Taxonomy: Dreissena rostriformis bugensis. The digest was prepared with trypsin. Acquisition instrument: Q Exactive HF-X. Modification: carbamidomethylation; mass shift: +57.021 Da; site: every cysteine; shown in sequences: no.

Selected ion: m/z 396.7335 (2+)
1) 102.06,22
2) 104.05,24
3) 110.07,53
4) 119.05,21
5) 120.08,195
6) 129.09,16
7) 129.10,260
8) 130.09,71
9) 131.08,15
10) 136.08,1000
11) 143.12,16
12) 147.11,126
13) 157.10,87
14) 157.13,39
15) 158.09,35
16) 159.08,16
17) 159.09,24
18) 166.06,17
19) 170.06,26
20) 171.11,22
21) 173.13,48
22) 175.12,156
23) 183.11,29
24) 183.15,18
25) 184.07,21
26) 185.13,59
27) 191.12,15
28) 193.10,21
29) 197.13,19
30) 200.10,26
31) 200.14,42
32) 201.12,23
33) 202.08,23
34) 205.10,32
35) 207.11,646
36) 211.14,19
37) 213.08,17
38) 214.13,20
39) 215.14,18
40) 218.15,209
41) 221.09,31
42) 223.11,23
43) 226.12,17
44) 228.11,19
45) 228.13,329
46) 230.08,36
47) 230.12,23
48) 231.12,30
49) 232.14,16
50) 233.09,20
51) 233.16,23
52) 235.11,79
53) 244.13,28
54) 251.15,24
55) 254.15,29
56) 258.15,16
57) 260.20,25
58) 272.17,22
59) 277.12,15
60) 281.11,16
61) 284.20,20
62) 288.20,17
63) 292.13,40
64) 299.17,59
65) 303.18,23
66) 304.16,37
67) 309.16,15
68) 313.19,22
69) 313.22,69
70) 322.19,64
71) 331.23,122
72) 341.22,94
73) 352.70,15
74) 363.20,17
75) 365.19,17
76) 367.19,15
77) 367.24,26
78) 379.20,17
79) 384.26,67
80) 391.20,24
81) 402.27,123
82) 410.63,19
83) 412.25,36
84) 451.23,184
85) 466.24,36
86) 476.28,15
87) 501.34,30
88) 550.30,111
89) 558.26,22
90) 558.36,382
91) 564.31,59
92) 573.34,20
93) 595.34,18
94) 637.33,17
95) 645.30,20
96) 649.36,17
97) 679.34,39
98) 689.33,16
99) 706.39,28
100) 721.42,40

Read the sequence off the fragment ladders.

The neutral mass calculated from the precursor m/z 396.7335 and charge 2+ is 791.452 Da.

y series, C-terminal end first, starting from the mass of water plus a proton (19.018):
y1 147.11: +128.09 = K
y2 218.15: +71.04 = A
y3 331.23: +113.08 = L/I
y4 402.27: +71.04 = A
y5 501.34: +99.07 = V
y6 558.36: +57.02 = G
y7 721.42: +163.06 = Y
Remainder from the last y ion to MH+: 71.04 = A

b ions in order from the N-terminus, measured from a proton (1.007):
b2 235.11: +234.10 = a gap consistent with A + Y, or F + S, or H + P
b3 292.13: +57.02 = G
b4 391.20: +99.07 = V

Result: AYGVALAK, 791.454 Da (calculated). These steps cannot tell L from I.

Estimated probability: 0.99
Peak labels: 147.11 [y(1)] | 218.15 [y(2)] | 331.23 [y(3)] | 402.27 [y(4)] | 501.34 [y(5)] | 558.36 [y(6)] | 721.42 [y(7)] | 235.11 [b(2)] | 292.13 [b(3)] | 391.20 [b(4)] | 129.10 [y(1)-H2O] | 130.09 [y(1)-NH3] | 200.14 [y(2)-H2O] | 201.12 [y(2)-NH3] | 313.22 [y(3)-H2O] | 384.26 [y(4)-H2O] | 352.70 [y(7)-NH3²⁺] | 207.11 [a(2)] | 363.20 [a(4)] | 143.12 [VA-CO internal] | 157.10 [GV internal] | 157.13 [AL-CO internal] | 171.11 [VA internal] | 185.13 [AL internal] | 193.10 [YG-CO internal] | 221.09 [YG internal] | 228.13 [GVA internal] | 284.20 [VAL internal] | 341.22 [GVAL internal] | 136.08 [immonium Y]